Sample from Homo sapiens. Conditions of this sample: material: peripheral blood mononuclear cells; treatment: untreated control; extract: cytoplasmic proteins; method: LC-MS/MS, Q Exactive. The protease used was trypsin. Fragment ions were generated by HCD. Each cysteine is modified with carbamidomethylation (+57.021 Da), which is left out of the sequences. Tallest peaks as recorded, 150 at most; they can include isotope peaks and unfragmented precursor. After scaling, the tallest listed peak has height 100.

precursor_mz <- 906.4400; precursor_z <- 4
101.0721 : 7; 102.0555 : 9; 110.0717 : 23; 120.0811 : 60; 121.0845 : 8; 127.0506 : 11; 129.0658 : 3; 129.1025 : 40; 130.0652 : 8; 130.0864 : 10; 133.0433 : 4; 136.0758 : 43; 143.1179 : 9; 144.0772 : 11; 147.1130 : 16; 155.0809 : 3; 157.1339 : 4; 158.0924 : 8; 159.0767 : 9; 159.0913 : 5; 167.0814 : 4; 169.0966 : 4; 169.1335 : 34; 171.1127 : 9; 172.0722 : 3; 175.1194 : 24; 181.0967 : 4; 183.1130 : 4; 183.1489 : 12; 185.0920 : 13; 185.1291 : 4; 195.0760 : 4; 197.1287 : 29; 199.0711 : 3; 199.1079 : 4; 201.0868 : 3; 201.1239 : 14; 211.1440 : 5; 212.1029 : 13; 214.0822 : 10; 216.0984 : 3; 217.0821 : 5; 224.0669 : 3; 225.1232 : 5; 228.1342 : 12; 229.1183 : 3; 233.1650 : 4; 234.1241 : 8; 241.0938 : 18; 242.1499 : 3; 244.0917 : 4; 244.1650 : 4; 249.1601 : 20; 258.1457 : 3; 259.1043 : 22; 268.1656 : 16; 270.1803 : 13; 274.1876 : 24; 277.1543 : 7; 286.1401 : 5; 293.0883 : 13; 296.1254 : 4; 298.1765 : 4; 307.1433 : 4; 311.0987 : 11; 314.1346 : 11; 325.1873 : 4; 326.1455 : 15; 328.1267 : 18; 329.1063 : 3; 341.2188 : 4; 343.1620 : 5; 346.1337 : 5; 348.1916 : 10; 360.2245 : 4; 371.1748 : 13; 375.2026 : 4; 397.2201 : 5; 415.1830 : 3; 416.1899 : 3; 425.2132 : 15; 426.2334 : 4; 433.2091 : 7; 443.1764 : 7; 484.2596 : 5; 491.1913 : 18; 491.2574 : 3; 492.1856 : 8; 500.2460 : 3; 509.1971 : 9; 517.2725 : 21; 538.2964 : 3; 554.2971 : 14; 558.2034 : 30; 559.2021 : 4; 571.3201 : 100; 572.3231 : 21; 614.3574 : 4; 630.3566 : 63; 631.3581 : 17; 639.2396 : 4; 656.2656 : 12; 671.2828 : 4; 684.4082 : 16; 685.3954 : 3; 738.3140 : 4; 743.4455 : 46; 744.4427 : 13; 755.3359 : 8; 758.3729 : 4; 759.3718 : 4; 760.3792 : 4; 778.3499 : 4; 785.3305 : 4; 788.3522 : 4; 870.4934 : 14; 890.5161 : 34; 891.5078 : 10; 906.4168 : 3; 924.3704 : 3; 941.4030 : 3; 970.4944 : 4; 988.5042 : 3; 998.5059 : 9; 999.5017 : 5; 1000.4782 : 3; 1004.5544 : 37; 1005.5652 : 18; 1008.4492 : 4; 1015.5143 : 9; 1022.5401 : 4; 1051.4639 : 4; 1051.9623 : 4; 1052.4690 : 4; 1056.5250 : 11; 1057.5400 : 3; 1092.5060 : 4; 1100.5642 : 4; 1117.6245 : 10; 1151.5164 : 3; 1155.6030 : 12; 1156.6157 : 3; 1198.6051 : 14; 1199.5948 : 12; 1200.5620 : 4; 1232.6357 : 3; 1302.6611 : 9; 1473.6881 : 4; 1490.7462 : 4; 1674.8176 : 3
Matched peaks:
mz,ion
175.12,y1 +R
274.19,y2 +V
517.27,y4 +NE
630.36,y5 +L
743.45,y6 +I
890.52,y7 +F
1004.55,y8 +N
1117.62,y9 +I
1490.75,y12 +EED
1674.82,y14 +PS
158.09,y1-NH3
500.25,y4-NH3
242.15,int. IAG
296.13,int. DTP-H2O
298.18,int. IPS
314.13,int. DTP
341.22,int. ILN
343.16,int. DIN
375.20,int. INF
415.18,int. TDTP
443.18,int. PSEE
558.20,int. PSEED
102.06,immonium E
110.07,immonium H
120.08,immonium F
121.08,immonium F 13C
559.20,int. PSEED 13C
631.36,y5 13C
744.44,y6 13C
1005.57,y8 13C
Best candidate: [Carbamyl]-M[Oxidation]TIAGTTDTPTDVTHHPIPSEEDINFILNEVR (very likely)
Mods: carbamylation on the N-terminus and oxidation on M1; Monoisotopic mass: 3621.7257 Da; Precursor mass error: +1.4 ppm; Bonds covered: 10 of 31; Protein match: Glycerol-3-phosphate dehydrogenase, mitochondrial (GPD2, P43304); Protein positions: 349-380; Organism: Homo sapiens; Residues whose order the peaks leave open: M1-I18, P19-S20, E21-D23, N29-E30